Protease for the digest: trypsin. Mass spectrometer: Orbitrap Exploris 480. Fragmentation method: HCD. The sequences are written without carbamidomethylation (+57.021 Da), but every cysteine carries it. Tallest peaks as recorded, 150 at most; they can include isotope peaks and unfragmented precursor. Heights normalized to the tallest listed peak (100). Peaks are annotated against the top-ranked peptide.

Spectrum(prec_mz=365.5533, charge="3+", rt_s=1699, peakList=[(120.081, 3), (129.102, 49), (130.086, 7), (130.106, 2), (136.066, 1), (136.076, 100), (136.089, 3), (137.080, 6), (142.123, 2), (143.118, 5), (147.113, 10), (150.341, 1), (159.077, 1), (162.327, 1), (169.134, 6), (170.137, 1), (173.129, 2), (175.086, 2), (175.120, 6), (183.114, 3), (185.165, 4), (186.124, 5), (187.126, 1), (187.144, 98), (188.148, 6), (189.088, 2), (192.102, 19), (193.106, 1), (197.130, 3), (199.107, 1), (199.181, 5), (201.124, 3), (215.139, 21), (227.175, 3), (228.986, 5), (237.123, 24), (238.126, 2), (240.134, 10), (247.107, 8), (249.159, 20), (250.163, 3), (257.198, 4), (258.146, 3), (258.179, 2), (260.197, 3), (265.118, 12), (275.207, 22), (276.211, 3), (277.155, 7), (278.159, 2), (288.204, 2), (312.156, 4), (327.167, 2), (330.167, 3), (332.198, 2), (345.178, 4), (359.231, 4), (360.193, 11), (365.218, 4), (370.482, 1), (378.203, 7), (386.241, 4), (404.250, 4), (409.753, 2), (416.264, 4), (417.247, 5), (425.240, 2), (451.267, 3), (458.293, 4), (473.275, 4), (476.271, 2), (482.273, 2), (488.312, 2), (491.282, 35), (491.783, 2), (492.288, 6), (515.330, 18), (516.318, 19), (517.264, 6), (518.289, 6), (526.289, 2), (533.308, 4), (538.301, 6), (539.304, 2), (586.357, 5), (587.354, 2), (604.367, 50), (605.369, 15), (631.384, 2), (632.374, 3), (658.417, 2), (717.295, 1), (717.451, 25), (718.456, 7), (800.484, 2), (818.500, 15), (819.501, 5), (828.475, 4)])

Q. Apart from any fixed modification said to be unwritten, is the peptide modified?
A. No.

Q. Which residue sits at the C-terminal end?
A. K (lysine).

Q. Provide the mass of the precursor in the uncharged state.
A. Evaluating 3 × (m/z − 1.00728) gives 1093.638 Da.

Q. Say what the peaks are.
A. y1 +K 147.11, y2 +K 275.21, y3 +E 404.25, y6 +ILS 717.45, y6^2 359.23, y7 +T 818.50, y7^2 409.75, b2 +IY 277.16, b3 +T 378.20, b4 +I 491.28, b5 +L 604.37, y1-H2O 129.10, y1-NH3 130.09, y2-H2O 257.20, y2-NH3 258.18, y3-H2O 386.24, y7-H2O 800.48, y8-H2O^2 482.27, b3-H2O 360.19, b4-H2O 473.28, b5-H2O 586.36, a2 249.16, int LS-CO 173.13, int LS-H2O 183.11, int TI-CO 187.14, int TI-H2O 197.13, int IL-CO 199.18, int LS 201.12, int TI 215.14, int IL 227.18, int YT-CO 237.12, int EK-H2O 240.13, int YT-H2O 247.11, int EK 258.15, int YT 265.12, int LSE-H2O 312.16, int SEK-H2O 327.17, int LSE 330.17, int SEK 345.18, imm Y 136.08, y1-H2O M+1 130.11, imm Y M+1 137.08, int TI-CO M+1 188.15, int YT-CO M+1 238.13, a2 M+1 250.16, y2 M+1 276.21, b2 M+1 278.16, b4 M+1 492.29, b5 M+1 605.37, y6 M+1 718.46, y7 M+1 819.50

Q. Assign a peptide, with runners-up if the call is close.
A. IYTILSEKK
Conf.: secure, 99%

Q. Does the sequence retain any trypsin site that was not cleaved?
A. The number of missed sites is 1: after K8.

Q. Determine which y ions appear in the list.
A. y1, y2, y3, y6 and y7.